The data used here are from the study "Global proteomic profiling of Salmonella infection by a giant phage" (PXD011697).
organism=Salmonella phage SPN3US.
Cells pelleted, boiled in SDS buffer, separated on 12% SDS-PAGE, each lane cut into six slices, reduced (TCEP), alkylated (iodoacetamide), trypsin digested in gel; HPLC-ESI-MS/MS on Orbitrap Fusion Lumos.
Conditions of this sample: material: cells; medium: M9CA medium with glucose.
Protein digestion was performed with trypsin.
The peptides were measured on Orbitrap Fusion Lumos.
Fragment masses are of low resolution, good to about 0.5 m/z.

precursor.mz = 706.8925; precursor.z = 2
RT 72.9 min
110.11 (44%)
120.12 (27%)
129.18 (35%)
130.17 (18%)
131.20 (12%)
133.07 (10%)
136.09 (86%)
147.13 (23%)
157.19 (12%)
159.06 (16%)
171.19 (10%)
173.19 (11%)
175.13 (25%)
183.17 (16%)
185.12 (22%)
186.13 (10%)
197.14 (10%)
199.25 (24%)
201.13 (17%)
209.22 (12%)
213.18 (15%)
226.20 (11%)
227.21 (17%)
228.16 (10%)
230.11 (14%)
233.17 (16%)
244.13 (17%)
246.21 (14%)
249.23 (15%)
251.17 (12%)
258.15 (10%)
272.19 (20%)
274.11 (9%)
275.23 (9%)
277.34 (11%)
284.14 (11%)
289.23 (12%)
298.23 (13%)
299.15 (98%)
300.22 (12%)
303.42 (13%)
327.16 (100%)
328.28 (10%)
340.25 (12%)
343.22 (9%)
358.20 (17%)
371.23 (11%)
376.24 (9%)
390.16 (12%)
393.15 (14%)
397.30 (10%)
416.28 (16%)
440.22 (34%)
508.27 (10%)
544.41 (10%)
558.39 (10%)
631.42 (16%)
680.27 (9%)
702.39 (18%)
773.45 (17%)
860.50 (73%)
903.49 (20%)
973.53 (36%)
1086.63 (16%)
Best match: YYLISAASQLGVK
Estimated probability: 99%
Calculated monoisotopic mass: 1411.7711 Da; Precursor mass error: -0.5 ppm; Matched intensity: 39%; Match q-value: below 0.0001; Residues whose order the peaks leave open: L10-G11
Annotation: 129.18 -> y1-H2O; 147.13 -> y1; 246.21 -> y2; 299.15 -> a2; 327.16 -> b2; 416.28 -> y4; 440.22 -> b3; 544.41 -> y5; 631.42 -> y6; 702.39 -> y7; 773.45 -> y8; 860.50 -> y9; 973.53 -> y10; 1086.63 -> y11